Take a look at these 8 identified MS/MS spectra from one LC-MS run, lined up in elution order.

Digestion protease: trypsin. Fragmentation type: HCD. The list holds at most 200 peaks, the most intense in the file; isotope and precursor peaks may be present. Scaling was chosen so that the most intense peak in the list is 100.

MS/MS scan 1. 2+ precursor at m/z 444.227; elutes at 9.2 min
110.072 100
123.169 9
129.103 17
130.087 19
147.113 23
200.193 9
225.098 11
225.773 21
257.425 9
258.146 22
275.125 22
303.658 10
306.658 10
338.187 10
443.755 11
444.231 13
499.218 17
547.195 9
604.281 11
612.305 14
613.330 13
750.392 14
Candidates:
1) HHSHLEK (90%)
Elemental formula: C38H58N14O11
Assigned peaks: 110.072 -> Imm-H, 129.103 -> y1-H2O, 130.087 -> y1-NH3, 147.113 -> y1, 225.098 -> internal HS, 258.146 -> y2-H2O, 275.125 -> b2, 306.658 -> b5(2+), 444.231 -> p(2+), 499.218 -> b4, 612.305 -> b5, 613.330 -> y5, 750.392 -> y6

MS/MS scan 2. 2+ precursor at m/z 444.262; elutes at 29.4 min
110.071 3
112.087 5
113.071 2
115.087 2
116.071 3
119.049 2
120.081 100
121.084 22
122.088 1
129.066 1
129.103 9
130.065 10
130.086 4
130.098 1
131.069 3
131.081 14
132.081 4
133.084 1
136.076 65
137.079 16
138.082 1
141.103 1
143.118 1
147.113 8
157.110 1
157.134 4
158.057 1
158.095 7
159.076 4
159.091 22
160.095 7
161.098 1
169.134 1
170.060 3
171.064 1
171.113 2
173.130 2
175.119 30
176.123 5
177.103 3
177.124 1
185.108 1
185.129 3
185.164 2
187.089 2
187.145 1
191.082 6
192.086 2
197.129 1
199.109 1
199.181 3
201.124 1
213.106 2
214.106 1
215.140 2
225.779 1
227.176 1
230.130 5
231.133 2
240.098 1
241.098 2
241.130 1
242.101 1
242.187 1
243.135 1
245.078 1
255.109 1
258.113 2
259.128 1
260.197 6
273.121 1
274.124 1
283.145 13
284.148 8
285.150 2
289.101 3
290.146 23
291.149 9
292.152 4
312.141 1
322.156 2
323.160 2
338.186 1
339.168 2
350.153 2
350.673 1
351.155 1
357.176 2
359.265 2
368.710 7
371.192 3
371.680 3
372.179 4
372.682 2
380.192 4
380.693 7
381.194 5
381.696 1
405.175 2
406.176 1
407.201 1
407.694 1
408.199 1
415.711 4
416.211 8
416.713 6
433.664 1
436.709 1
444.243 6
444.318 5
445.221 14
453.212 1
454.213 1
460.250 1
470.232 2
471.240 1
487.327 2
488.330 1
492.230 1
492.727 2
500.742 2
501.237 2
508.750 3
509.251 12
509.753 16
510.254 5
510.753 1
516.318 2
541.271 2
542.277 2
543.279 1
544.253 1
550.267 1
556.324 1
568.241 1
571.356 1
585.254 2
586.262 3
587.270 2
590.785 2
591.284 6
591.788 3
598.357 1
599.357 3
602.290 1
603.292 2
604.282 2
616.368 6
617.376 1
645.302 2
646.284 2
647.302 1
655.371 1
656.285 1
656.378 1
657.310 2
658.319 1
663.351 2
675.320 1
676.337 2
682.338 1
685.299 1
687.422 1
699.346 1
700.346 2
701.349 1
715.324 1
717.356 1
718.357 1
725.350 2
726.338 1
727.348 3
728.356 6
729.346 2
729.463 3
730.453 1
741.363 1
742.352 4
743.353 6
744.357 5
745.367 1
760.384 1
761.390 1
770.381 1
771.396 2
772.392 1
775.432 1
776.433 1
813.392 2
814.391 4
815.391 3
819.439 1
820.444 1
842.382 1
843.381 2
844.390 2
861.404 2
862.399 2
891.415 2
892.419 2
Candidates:
1) SAIEQVLK (90%)
Elemental formula: C39H70N10O13
Assigned peaks: 129.103 -> y1-H2O, 130.086 -> y1-NH3, 131.081 -> a2, 147.113 -> y1, 159.076 -> b2, 242.187 -> y2-H2O, 260.197 -> y2, 359.265 -> y3, 487.327 -> y4, 488.330 -> y4 13C, 598.357 -> y5-H2O, 616.368 -> y5, 617.376 -> y5 13C

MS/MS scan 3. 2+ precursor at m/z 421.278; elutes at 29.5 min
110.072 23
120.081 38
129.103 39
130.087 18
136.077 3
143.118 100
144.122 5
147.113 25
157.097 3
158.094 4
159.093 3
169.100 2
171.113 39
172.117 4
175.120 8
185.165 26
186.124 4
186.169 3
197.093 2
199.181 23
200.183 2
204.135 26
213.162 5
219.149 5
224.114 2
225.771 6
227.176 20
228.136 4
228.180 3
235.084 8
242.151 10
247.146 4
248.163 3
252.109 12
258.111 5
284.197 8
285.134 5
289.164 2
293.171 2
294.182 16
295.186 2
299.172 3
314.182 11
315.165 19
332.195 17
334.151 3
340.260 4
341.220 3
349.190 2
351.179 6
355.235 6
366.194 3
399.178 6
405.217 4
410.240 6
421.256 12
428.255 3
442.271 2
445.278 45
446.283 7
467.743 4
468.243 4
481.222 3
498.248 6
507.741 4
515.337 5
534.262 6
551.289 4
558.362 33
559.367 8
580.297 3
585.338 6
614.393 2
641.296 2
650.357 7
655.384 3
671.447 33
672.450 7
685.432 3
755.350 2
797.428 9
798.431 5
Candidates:
1) AVIILQGK (90%)
Elemental formula: C39H72N10O10
Assigned peaks: 129.103 -> y1-H2O, 130.087 -> y1-NH3, 143.118 -> a2, 144.122 -> a2 13C, 147.113 -> y1, 171.113 -> b2, 172.117 -> b2 13C, 185.165 -> internal VI-CO, 186.124 -> y2-H2O, 186.169 -> internal VI-CO 13C, 199.181 -> internal II-CO, 200.183 -> internal II-CO 13C, 204.135 -> y2, 213.162 -> internal VI, 227.176 -> internal II, 228.180 -> internal II 13C, 242.151 -> internal LQ, 284.197 -> b3, 299.172 -> internal LQG, 314.182 -> y3-H2O, 315.165 -> y3-NH3, 332.195 -> y3, 340.260 -> internal IIL, 355.235 -> internal ILQ, 428.255 -> y4-NH3, 445.278 -> y4, 446.283 -> y4 13C, 558.362 -> y5, 559.367 -> y5 13C, 671.447 -> y6, 672.450 -> y6 13C

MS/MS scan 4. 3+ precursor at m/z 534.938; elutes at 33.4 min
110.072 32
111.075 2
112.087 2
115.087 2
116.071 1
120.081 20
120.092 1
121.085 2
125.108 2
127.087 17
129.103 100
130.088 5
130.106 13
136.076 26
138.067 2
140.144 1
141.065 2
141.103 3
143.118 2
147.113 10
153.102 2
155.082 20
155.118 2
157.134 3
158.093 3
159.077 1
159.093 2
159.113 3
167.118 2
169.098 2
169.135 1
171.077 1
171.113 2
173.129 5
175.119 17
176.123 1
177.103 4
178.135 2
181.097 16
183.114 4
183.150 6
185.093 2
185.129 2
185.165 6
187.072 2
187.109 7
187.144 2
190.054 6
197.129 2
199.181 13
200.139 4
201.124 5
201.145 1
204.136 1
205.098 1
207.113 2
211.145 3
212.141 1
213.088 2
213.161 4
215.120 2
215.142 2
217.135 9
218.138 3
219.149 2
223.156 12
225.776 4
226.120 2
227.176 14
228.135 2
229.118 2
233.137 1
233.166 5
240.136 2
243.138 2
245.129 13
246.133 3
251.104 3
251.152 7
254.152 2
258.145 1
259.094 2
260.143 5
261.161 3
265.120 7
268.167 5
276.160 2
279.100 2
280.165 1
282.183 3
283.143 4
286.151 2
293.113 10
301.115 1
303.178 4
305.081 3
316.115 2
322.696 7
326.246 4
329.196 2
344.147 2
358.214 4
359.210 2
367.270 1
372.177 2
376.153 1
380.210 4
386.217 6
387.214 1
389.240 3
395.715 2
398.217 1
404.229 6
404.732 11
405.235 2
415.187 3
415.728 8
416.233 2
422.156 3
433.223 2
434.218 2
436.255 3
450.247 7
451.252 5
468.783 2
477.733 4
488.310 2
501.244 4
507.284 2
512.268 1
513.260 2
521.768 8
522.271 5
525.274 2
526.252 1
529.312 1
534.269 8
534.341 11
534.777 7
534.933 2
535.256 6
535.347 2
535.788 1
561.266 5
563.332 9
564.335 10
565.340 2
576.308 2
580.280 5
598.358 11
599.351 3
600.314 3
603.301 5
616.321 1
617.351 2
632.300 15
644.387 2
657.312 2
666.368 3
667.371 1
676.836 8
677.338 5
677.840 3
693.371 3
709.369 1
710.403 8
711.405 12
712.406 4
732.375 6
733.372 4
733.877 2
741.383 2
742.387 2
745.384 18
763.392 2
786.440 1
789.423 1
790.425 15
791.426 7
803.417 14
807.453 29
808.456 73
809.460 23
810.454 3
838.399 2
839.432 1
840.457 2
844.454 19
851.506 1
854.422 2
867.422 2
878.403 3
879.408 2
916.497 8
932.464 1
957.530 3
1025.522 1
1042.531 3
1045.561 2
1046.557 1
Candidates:
1) HLFYPDADALRER (85%)
2) something unlisted (15%)
Elemental formula: C72H107N21O21
Assigned peaks: 110.072 -> Imm-H, 111.075 -> Imm-H 13C, 112.087 -> Imm-R-NH3, 120.081 -> Imm-F, 121.085 -> Imm-F 13C, 136.076 -> Imm-Y, 158.093 -> y1-NH3, 175.119 -> y1, 176.123 -> y1 13C, 223.156 -> a2, 233.137 -> b2-H2O, 251.152 -> b2, 286.151 -> y2-H2O, 322.696 -> y5(2+), 380.210 -> y6(2+), 398.217 -> b3, 415.728 -> y7(2+), 416.233 -> y7(2+) 13C, 513.260 -> y9-NH3(2+), 521.768 -> y9(2+), 522.271 -> y9(2+) 13C, 603.301 -> y10(2+), 644.387 -> y5, 676.836 -> y11(2+), 677.338 -> y11(2+) 13C, 677.840 -> y11(2+) 13C2, 1042.531 -> y9
Likely co-fragmented peptide: GPLADEVLEK, charge 2, m/z 535.79; its peaks: 147.113 -> y1, 155.082 -> b2, 268.167 -> b3, 389.240 -> y3, 488.310 -> y4, 617.351 -> y5, 732.375 -> y6, 803.417 -> y7, 916.497 -> y8

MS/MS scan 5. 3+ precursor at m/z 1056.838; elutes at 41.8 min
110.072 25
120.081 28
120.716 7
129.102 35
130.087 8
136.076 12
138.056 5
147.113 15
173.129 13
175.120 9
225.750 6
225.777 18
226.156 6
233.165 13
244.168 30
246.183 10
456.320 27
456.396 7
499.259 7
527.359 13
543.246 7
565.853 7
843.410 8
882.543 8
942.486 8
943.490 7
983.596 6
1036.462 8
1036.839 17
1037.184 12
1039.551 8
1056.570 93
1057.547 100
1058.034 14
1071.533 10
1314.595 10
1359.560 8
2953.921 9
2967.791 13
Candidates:
1) KEVEEEVVEENPSAAADDEDTGAQVAPIVK (90%)
Elemental formula: C133H214N34O55
Assigned peaks: 129.102 -> y1-H2O, 130.087 -> y1-NH3, 147.113 -> y1, 246.183 -> y2, 456.320 -> y4, 527.359 -> y5, 843.410 -> b7, 882.543 -> y9, 942.486 -> b8, 943.490 -> b8 13C, 983.596 -> y10, 1071.533 -> b9, 1314.595 -> b11

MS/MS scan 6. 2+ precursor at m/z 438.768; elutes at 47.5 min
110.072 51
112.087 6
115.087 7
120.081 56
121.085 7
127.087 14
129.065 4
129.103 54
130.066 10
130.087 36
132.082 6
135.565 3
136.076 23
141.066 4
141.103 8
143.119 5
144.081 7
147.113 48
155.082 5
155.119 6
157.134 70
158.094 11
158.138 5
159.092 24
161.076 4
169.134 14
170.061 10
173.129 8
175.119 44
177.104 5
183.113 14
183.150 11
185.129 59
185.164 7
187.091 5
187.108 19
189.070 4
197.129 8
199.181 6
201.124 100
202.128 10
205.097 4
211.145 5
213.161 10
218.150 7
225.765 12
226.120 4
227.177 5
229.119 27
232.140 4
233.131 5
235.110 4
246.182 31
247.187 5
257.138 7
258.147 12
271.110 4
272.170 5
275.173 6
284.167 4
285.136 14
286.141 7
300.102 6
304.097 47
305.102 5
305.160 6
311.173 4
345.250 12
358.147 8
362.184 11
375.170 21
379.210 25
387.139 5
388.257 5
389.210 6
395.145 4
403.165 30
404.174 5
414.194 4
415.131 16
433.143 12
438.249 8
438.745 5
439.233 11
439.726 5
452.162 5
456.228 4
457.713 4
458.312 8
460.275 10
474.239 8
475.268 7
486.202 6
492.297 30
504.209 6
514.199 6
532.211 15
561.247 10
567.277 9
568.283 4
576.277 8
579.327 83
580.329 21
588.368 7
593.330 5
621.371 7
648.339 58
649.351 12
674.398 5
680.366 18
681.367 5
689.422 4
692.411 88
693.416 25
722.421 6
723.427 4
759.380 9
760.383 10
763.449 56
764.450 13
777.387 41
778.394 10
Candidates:
1) LALSLGFR (95%)
Elemental formula: C41H69N11O10
Assigned peaks: 112.087 -> Imm-R-NH3, 120.081 -> Imm-F, 121.085 -> Imm-F 13C, 157.134 -> a2, 158.094 -> y1-NH3, 158.138 -> a2 13C, 175.119 -> y1, 185.129 -> b2, 258.147 -> internal SLG, 305.160 -> y2-NH3, 362.184 -> y3-NH3, 379.210 -> y3, 475.268 -> y4-NH3, 492.297 -> y4, 579.327 -> y5, 580.329 -> y5 13C, 674.398 -> y6-H2O, 692.411 -> y6, 693.416 -> y6 13C, 763.449 -> y7, 764.450 -> y7 13C

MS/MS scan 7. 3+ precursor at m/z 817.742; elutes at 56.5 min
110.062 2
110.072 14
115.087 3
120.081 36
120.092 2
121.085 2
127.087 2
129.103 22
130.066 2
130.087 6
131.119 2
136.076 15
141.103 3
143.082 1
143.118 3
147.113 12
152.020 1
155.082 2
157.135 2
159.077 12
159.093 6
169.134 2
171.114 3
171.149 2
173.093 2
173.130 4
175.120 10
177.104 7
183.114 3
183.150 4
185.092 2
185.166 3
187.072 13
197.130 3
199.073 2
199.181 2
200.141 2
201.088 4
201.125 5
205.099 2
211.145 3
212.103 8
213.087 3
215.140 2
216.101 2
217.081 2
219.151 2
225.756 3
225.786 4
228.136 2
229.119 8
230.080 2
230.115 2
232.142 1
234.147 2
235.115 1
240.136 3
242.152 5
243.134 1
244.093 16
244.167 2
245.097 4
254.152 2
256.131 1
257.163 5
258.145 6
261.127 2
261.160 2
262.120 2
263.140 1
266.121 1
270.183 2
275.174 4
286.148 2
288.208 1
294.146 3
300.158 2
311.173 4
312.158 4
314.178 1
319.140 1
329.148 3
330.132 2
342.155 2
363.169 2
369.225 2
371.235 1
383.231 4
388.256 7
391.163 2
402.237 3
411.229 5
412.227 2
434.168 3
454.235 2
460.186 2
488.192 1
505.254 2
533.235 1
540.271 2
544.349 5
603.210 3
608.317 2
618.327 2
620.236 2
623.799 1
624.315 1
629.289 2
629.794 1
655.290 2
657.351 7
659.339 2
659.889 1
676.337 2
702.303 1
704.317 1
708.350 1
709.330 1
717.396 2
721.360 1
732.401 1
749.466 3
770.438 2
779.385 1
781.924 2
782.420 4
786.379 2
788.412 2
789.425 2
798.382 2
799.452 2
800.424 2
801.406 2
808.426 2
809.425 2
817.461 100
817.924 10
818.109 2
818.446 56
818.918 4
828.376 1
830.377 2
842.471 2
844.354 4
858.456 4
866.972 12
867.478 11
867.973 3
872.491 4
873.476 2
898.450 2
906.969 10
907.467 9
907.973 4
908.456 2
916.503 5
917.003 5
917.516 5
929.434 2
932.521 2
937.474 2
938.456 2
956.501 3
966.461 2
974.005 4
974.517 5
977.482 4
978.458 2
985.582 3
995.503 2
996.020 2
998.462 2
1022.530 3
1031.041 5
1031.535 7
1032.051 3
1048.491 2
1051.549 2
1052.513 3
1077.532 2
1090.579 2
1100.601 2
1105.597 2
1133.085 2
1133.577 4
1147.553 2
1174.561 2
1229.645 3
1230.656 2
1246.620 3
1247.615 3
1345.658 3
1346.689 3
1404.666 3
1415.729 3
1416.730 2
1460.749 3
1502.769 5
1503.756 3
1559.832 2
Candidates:
1) DAGFNEVVAEDRTEQFVGVLQK (90%)
Elemental formula: C107H167N29O37
Assigned peaks: 120.081 -> Imm-F, 121.085 -> Imm-F 13C, 129.103 -> y1-H2O, 130.087 -> y1-NH3, 147.113 -> y1, 159.077 -> a2, 187.072 -> b2, 216.101 -> a3, 244.093 -> b3, 244.167 -> y4(2+), 245.097 -> b3 13C, 257.163 -> y2-H2O, 258.145 -> y2-NH3, 270.183 -> internal VVA, 275.174 -> y2, 300.158 -> internal VAE, 319.140 -> internal GFN, 363.169 -> a4, 371.235 -> y3-NH3, 388.256 -> y3, 391.163 -> b4, 544.349 -> y5, 974.005 -> y17(2+), 1022.530 -> y18-NH3(2+), 1031.041 -> y18(2+), 1031.535 -> y18(2+) 13C, 1133.085 -> y20(2+), 1133.577 -> y20(2+) 13C

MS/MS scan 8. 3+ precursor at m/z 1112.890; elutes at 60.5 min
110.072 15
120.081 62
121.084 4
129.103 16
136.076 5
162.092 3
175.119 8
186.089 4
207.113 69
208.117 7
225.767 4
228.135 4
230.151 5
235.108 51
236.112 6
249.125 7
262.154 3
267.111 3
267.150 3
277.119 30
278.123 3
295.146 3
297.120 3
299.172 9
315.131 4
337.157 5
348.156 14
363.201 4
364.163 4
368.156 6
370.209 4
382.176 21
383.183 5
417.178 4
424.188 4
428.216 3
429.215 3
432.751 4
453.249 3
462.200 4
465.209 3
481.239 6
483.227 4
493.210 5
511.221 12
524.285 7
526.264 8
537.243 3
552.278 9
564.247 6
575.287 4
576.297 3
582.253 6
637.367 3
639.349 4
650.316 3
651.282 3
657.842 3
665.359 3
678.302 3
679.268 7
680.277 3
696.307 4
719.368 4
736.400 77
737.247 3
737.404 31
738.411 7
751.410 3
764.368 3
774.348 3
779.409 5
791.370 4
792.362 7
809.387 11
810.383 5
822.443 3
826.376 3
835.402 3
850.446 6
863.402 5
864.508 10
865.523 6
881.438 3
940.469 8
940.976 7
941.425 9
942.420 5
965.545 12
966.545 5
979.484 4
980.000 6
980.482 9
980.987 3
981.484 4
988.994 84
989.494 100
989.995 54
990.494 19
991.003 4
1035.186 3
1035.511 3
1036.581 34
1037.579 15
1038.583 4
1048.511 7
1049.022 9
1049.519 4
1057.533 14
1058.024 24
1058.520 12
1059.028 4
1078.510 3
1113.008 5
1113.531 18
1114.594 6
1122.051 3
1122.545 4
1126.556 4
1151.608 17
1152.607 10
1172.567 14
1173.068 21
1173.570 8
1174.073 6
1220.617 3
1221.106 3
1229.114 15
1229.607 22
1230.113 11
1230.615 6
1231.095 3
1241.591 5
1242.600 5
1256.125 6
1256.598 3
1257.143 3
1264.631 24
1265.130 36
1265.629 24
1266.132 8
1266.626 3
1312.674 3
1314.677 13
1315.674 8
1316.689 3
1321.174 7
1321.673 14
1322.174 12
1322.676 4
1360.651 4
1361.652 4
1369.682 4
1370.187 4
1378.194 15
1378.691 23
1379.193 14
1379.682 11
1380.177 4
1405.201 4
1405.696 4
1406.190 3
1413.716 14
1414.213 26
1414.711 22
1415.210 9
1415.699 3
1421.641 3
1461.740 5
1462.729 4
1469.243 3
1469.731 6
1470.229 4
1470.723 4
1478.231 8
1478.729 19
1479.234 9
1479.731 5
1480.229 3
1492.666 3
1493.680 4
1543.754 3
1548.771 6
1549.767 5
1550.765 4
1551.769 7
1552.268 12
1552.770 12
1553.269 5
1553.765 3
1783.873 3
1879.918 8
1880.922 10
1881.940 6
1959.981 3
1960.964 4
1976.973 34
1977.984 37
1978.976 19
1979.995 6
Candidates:
1) SFFEANLALTEHPPSFSFYDATKPIYTSR (90%)
Elemental formula: C156H222N36O46
Assigned peaks: 110.072 -> Imm-H, 120.081 -> Imm-F, 121.084 -> Imm-F 13C, 136.076 -> Imm-Y, 175.119 -> y1, 186.089 -> internal AN, 207.113 -> a2, 208.117 -> a2 13C, 228.135 -> internal NL, 230.151 -> internal TK, 235.108 -> b2, 236.112 -> b2 13C, 249.125 -> internal FE-CO, 262.154 -> y2, 267.111 -> internal EH, 267.150 -> internal FF-CO, 277.119 -> internal FE, 278.123 -> internal FE 13C, 295.146 -> internal FF, 297.120 -> internal EAN-H2O, 299.172 -> internal ANL, 315.131 -> internal EAN, 348.156 -> internal FEA, 363.201 -> y3, 364.163 -> b3-H2O, 368.156 -> internal TEH, 370.209 -> internal ANLA, 382.176 -> b3, 383.183 -> b3 13C, 424.188 -> internal FFE, 428.216 -> internal EANL, 429.215 -> internal PPSF, 432.751 -> y7(2+), 462.200 -> internal FEAN, 465.209 -> internal TEHP, 481.239 -> internal LTEH, 483.227 -> a4, 493.210 -> b4-H2O, 511.221 -> b4, 526.264 -> y4, 564.247 -> b5-H2O, 582.253 -> b5, 639.349 -> y5, 657.842 -> y11(2+), 679.268 -> b6-NH3, 680.277 -> b6-NH3 13C, 696.307 -> b6, 719.368 -> y6-NH3, 736.400 -> y6, 737.404 -> y6 13C, 738.411 -> y6 13C2, 791.370 -> b7-H2O, 792.362 -> b7-NH3, 809.387 -> b7, 810.383 -> b7 13C, 863.402 -> b8-NH3, 864.508 -> y7, 940.469 -> y16(2+), 940.976 -> y16(2+) 13C, 965.545 -> y8, 966.545 -> y8 13C, 980.000 -> y17-H2O(2+), 980.482 -> y17-NH3(2+), 980.987 -> y17-NH3(2+) 13C, 981.484 -> y17-NH3(2+) 13C2, 988.994 -> y17(2+), 989.494 -> y17(2+) 13C, 989.995 -> y17(2+) 13C2, 990.494 -> y17(2+) 13C3, 1036.581 -> y9, 1037.579 -> y9 13C, 1038.583 -> y9 13C2, 1048.511 -> y18-H2O(2+), 1049.022 -> y18-H2O(2+) 13C, 1049.519 -> y18-H2O(2+) 13C2, 1057.533 -> y18(2+), 1122.051 -> y19(2+), 1122.545 -> y19(2+) 13C, 1151.608 -> y10, 1152.607 -> y10 13C, 1172.567 -> y20(2+), 1173.068 -> y20(2+) 13C, 1173.570 -> y20(2+) 13C2, 1174.073 -> y20(2+) 13C3, 1229.114 -> y21(2+), 1229.607 -> y21(2+) 13C, 1230.113 -> y21(2+) 13C2, 1230.615 -> y21(2+) 13C3, 1256.125 -> y22-NH3(2+), 1264.631 -> y22(2+), 1265.130 -> y22(2+) 13C, 1265.629 -> y22(2+) 13C2, 1266.132 -> y22(2+) 13C3, 1312.674 -> y23-NH3(2+), 1314.677 -> y11, 1315.674 -> y11 13C, 1316.689 -> y11 13C2, 1321.174 -> y23(2+), 1321.673 -> y23(2+) 13C, 1322.174 -> y23(2+) 13C2, 1322.676 -> y23(2+) 13C3, 1360.651 -> b12, 1361.652 -> b12 13C, 1369.682 -> y24-NH3(2+), 1370.187 -> y24-NH3(2+) 13C, 1378.194 -> y24(2+), 1378.691 -> y24(2+) 13C, 1379.193 -> y24(2+) 13C2, 1405.201 -> y25-NH3(2+), 1405.696 -> y25-NH3(2+) 13C, 1406.190 -> y25-NH3(2+) 13C2, 1413.716 -> y25(2+), 1414.213 -> y25(2+) 13C, 1414.711 -> y25(2+) 13C2, 1415.210 -> y25(2+) 13C3, 1461.740 -> y12, 1469.243 -> y26-H2O(2+), 1469.731 -> y26-NH3(2+), 1470.229 -> y26-NH3(2+) 13C, 1470.723 -> y26-NH3(2+) 13C2, 1478.231 -> y26(2+), 1478.729 -> b26-H2O(2+), 1479.234 -> b26-H2O(2+) 13C, 1479.731 -> b26-H2O(2+) 13C2, 1480.229 -> b26-H2O(2+) 13C3, 1548.771 -> y13, 1549.767 -> y13 13C, 1550.765 -> y13 13C2, 1551.769 -> y27(2+), 1552.268 -> y27(2+) 13C, 1552.770 -> y27(2+) 13C2, 1553.269 -> y27(2+) 13C3, 1879.918 -> y16, 1880.922 -> y16 13C, 1881.940 -> y16 13C2, 1976.973 -> y17, 1977.984 -> y17 13C, 1978.976 -> y17 13C2, 1979.995 -> y17 13C3